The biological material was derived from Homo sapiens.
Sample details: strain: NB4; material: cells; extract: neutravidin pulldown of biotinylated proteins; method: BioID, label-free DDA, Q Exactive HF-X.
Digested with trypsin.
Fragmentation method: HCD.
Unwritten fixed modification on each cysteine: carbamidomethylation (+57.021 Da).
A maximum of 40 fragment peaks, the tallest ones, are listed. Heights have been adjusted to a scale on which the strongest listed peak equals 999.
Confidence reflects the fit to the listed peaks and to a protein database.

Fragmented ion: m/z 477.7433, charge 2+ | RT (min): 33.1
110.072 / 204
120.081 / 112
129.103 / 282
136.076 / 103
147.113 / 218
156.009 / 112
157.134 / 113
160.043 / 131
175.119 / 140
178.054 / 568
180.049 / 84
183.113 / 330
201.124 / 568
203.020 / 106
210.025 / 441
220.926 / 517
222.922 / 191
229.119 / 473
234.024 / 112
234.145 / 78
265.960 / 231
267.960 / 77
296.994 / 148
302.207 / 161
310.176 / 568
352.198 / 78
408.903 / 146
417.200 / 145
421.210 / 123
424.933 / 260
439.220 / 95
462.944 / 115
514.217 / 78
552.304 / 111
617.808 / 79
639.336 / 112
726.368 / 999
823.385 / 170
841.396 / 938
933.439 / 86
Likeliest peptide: LDSSLEYK
Est. probability: 99%
Mods: none
Mass error: +1.5 ppm
Intensity explained: 51%
Protein: T-complex protein 1 subunit gamma (CCT3, P49368)
Protein's organism: Homo sapiens
Observed mass: 953.472 Da
Labelled peaks: 147.113 y1; 310.176 y2; 439.220 y3; 552.304 y4; 639.336 y5; 726.368 y6; 841.396 y7; 229.119 b2; 129.103 y1-H2O; 421.210 y3-H2O; 823.385 y7-H2O; 201.124 a2; 417.200 SSLE internal; 136.076 immonium Y